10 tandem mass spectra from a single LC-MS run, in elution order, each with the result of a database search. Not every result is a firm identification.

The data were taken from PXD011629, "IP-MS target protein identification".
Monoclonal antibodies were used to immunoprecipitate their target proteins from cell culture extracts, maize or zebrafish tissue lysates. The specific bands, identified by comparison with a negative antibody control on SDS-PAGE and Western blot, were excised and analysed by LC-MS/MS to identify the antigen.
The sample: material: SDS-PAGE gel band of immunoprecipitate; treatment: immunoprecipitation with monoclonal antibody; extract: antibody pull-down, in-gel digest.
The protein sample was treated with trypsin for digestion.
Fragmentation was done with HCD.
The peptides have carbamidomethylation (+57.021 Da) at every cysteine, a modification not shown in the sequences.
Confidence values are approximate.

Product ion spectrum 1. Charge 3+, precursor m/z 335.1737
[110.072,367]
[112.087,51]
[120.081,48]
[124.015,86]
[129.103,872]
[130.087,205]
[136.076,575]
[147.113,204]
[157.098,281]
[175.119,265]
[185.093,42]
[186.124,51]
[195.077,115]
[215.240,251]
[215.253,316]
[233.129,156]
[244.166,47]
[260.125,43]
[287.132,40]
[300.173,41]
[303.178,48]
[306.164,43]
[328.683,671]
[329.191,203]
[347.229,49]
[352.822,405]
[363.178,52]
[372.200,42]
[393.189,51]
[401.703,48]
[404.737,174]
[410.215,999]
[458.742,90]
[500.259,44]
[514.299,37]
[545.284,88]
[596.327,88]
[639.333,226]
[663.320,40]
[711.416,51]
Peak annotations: 175.119 -> y1 +R, 329.191 -> y3 +PG, 300.173 -> y6(2+) +GGR, 328.683 -> y7(2+) +G, 410.215 -> y8(2+) +Y, 458.742 -> y9(2+) +P, 306.164 -> y9(3+), 185.093 -> b2 +SP, 639.333 -> y7-17, 401.703 -> y8-17(2+), 157.098 -> a2, 112.087 -> Imm-R-17, 136.076 -> Imm-Y
Plausible peptides:
- SPYGGGRPGR	strong
Mods: none

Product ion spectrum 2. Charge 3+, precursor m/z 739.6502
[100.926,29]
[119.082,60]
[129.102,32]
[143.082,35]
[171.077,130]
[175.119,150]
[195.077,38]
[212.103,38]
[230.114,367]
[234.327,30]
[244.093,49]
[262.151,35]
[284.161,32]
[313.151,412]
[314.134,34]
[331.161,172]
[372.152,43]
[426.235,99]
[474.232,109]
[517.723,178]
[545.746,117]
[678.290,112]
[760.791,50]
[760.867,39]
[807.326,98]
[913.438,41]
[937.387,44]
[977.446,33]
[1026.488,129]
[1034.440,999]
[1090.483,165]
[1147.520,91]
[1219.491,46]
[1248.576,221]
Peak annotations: none
Plausible peptides: no peptide assigned
Part of the spectrum fits: TQTLPSENSEESR (2+, m/z 739.34): 175.119 -> y1, 230.114 -> b2, 262.151 -> y2, 331.161 -> b3, 937.387 -> y8, 1034.440 -> y9, 1147.520 -> y10, 1248.576 -> y11

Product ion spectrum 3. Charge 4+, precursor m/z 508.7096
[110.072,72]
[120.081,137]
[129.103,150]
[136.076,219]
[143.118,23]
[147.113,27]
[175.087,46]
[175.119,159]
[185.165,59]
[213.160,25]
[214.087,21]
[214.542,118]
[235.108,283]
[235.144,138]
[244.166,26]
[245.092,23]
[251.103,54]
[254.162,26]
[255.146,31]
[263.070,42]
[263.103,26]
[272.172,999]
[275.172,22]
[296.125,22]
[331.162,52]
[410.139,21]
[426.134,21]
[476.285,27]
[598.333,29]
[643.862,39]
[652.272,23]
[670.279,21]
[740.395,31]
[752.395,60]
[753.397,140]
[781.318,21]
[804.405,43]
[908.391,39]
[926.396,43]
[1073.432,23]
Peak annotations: 175.119 -> y1 +R, 272.172 -> y2 +P, 263.103 -> b2 +DF, 410.139 -> b3 +M[+15.9949], 254.162 -> y2-18, 255.146 -> y2-17, 245.092 -> b2-18, 235.108 -> a2, 263.070 -> internal M[+15.9949]D, 331.162 -> internal DSK, 426.134 -> internal M[+15.9949]DY, 110.072 -> Imm-H, 120.081 -> Imm-F, 136.076 -> Imm-Y
Plausible peptides:
- DFM[+15.9949]DYM[+15.9949]GAQHSDSKDPR	strong
Mods: oxidation on M3 and oxidation on M6
Taxon: Homo sapiens

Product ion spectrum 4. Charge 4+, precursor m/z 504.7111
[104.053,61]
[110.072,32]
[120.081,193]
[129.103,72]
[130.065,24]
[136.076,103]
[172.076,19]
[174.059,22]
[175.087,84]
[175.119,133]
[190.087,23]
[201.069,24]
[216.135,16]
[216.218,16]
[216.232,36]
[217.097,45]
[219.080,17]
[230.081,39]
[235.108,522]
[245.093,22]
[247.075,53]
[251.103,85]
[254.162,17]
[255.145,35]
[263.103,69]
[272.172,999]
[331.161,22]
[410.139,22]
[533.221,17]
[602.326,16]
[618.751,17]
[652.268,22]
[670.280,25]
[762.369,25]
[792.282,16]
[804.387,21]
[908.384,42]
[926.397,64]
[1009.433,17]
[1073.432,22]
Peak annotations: 175.119 -> y1 +R, 272.172 -> y2 +P, 602.326 -> y5 +SKD, 804.387 -> y7 +SD, 263.103 -> b2 +DF, 410.139 -> b3 +M[+15.9949], 254.162 -> y2-18, 255.145 -> y2-17, 245.093 -> b2-18, 235.108 -> a2, 216.135 -> internal SK, 331.161 -> internal DSK, 104.053 -> Imm-M, 110.072 -> Imm-H, 120.081 -> Imm-F, 136.076 -> Imm-Y
Plausible peptides:
- DFM[+15.9949]DYMGAQHSDSKDPR	weak
- DFMDYM[+15.9949]GAQHSDSKDPR	very weak
Same sequence; the site is what is uncertain.
Taxon: Homo sapiens

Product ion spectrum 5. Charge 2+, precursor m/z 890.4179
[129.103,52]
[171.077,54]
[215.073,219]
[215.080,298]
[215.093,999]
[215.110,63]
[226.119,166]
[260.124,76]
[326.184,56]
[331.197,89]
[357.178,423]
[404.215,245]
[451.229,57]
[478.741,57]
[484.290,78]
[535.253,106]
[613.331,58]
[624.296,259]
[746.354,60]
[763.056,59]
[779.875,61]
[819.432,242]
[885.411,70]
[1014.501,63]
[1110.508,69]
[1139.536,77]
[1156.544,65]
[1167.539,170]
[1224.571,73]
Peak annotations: 535.253 -> y8(2+), 1156.544 -> y9 +S, 404.215 -> b4, 624.296 -> b6 +YG, 129.103 -> y1-18
Plausible peptides:
- SKSTYGSGFFHM[+15.9949]RMK	very weak
- SKSTYGSGFFHMRM[+15.9949]K	very weak
Same sequence; the site is what is uncertain.

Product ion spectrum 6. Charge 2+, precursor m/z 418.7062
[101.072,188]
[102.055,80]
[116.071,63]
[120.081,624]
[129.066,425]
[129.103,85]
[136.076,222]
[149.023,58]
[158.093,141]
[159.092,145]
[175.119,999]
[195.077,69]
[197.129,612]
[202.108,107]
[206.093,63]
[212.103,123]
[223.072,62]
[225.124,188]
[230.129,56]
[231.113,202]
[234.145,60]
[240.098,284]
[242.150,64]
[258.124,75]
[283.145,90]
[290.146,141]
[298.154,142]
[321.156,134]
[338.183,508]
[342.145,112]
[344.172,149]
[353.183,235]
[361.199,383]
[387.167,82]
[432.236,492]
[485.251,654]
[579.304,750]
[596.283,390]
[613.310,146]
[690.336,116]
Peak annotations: none
Plausible peptides: unknown

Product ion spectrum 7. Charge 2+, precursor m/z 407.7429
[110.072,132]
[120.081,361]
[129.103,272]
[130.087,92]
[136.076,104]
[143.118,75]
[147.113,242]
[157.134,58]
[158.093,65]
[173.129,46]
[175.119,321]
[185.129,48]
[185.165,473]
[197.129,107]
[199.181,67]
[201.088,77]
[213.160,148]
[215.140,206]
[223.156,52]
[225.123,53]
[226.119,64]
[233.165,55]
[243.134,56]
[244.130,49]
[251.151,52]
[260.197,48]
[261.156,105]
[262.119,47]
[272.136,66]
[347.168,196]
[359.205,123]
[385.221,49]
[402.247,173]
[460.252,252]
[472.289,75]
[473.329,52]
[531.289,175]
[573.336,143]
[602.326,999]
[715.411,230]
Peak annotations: 175.119 -> y1 +R, 402.247 -> y3 +LN, 531.289 -> y4 +E, 602.326 -> y5 +A, 715.411 -> y6 +L, 213.160 -> b2 +VL, 158.093 -> y1-17, 272.136 -> y2-17, 385.221 -> y3-17, 185.165 -> a2, 157.134 -> internal LA-28, 185.129 -> internal LA, 201.088 -> internal AE, 215.140 -> internal EL-28, 225.123 -> internal EL-18, 243.134 -> internal EL
Plausible peptides:
- VLAELNR	strong
Mods: none

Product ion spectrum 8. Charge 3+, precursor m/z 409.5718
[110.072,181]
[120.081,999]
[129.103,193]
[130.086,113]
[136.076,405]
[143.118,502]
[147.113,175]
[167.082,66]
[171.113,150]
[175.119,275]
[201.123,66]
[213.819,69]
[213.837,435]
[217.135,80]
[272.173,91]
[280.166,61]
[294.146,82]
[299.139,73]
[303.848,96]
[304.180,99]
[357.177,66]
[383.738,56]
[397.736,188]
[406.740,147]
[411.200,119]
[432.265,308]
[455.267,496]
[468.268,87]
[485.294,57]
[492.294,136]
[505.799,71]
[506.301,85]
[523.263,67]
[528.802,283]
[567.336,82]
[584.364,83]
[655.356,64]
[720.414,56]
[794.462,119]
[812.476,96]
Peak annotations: none
Plausible peptides: unassigned

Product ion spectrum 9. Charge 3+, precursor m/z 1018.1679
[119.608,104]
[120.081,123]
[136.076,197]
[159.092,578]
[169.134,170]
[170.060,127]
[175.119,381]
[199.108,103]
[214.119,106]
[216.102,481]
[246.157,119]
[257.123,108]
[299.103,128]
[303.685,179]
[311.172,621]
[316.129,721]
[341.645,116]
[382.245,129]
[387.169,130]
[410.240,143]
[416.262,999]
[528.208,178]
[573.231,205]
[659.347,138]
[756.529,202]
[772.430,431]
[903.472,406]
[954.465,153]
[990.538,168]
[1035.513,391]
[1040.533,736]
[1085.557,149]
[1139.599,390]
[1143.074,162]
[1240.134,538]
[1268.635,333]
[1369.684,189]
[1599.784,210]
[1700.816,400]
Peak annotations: none
Plausible peptides: unidentified
Part of the spectrum fits: WEAGEPVNVGAQLTTETEVHMLQDGIAR (3+, m/z 1017.83): 175.119 -> y1, 246.157 -> y2, 316.129 -> b2, 387.169 -> b3, 416.262 -> y4, 573.231 -> b5, 659.347 -> y6, 772.430 -> y7, 903.472 -> y8, 1040.533 -> y9, 1139.599 -> y10, 1268.635 -> y11, 1369.684 -> y12, 1599.784 -> y14, 1700.816 -> y15

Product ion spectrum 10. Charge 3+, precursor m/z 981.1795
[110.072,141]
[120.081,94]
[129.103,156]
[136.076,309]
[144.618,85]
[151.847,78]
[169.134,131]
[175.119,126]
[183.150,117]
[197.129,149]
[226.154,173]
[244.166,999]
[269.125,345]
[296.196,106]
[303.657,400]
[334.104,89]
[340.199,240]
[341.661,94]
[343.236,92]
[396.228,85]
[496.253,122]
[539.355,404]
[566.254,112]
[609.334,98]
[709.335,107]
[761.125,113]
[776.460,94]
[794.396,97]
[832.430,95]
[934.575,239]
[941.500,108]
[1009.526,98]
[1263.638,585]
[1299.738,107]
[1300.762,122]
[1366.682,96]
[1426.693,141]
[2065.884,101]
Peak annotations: none
Plausible peptides: unidentified